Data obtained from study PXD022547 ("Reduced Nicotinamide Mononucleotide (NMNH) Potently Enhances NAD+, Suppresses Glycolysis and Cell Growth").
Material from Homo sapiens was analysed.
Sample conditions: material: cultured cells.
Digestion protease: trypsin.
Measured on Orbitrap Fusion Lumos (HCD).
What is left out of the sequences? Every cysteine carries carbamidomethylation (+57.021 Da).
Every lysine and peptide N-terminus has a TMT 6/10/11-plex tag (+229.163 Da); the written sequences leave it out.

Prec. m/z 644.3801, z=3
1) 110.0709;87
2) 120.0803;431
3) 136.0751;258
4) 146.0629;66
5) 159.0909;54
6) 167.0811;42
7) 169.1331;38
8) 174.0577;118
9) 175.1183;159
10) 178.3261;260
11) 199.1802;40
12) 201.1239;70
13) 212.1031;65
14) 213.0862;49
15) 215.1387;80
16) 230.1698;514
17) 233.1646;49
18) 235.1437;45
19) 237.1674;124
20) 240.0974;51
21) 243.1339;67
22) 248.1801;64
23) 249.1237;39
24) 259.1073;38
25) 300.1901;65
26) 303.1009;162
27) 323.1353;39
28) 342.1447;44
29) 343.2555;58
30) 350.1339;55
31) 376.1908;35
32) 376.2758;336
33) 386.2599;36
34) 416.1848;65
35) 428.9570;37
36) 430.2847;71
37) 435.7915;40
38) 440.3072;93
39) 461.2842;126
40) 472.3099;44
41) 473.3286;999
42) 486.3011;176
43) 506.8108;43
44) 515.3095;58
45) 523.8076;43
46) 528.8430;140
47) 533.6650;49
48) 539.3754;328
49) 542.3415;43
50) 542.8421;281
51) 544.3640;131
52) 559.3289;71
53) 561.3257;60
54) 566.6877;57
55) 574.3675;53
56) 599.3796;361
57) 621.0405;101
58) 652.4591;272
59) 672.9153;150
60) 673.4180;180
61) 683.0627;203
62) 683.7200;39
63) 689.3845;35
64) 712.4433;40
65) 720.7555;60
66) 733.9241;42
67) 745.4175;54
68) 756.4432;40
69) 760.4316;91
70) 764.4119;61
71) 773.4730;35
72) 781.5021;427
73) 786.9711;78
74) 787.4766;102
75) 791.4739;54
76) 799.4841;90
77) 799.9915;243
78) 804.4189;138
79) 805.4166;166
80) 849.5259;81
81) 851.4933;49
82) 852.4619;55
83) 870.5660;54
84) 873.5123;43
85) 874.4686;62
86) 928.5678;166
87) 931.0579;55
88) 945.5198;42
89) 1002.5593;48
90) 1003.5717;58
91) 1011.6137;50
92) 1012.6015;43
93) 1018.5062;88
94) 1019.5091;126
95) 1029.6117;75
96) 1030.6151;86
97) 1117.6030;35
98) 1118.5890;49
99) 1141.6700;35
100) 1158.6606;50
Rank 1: PLVIEFTEQTAPK
Probability correct: 99%
Modifications: only the fixed ones; Molecular formula: C84[13C]8H149N17[15N]2O25; Error: +0.2 ppm; Matched intensity: 38%; Backbone bonds with an ion: 10 of 12; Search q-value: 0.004; Source protein: Protein disulfide-isomerase (P4HB, P07237); Protein positions: 235-247; Specificity: one end was not made by the enzyme
Labelled peaks:
y1+	376.2758
y2+	473.3286
y2++	237.1674
y3+	544.3640
y5+	773.4730
b2+	440.3072
b3+	539.3754
b4+	652.4591
b5+	781.5021
b6+	928.5678
b7+	1029.6117
b8+	1158.6606
y5-NH3+	756.4432
b7-H2O+	1011.6137
imm F	120.0803
whole tag	230.1698
b7+ isotope	1030.6151